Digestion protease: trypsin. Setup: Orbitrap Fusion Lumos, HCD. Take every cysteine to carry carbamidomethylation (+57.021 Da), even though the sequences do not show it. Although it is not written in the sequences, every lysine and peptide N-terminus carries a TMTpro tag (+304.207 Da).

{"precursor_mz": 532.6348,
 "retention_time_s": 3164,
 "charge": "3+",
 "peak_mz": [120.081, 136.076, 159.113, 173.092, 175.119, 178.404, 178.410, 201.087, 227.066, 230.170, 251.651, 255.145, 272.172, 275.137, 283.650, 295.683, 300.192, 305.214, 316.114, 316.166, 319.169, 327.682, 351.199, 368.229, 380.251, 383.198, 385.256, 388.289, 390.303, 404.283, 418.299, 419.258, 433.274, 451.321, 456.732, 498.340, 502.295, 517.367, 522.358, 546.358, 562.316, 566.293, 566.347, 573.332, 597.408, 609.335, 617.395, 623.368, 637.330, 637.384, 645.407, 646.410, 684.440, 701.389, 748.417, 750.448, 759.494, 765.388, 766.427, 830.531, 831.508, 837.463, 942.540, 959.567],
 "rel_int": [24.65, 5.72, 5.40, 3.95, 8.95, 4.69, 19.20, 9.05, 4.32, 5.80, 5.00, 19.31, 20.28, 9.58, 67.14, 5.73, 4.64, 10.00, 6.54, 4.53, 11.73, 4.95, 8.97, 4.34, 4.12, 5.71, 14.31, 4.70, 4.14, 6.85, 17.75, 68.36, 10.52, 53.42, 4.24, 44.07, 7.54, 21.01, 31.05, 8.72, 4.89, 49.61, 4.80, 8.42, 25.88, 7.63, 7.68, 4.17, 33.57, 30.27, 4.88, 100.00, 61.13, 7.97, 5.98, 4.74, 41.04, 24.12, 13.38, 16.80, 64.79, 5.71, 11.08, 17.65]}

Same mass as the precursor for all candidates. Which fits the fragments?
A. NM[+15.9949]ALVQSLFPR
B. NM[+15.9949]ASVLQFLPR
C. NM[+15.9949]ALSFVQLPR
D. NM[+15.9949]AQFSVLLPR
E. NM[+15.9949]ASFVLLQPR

Which one? D, NM[+15.9949]AQFSVLLPR.

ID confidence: high
Ions assigned:
120.08  imm F
175.12  y(1)
255.15  y(2)-NH3
272.17  y(2)
300.19  int SVL
305.21  cleaved tag
368.23  y(3)-NH3
385.26  y(3)
419.26  b(1)
498.34  y(4)
502.30  b(2)-CH4SO
566.29  b(2)
573.33  b(3)-CH4SO
597.41  y(5)
609.34  a(3)
637.33  b(3)
684.44  y(6)
701.39  b(4)-CH4SO
765.39  b(4)
831.51  y(7)
942.54  y(8)-NH3
959.57  y(8)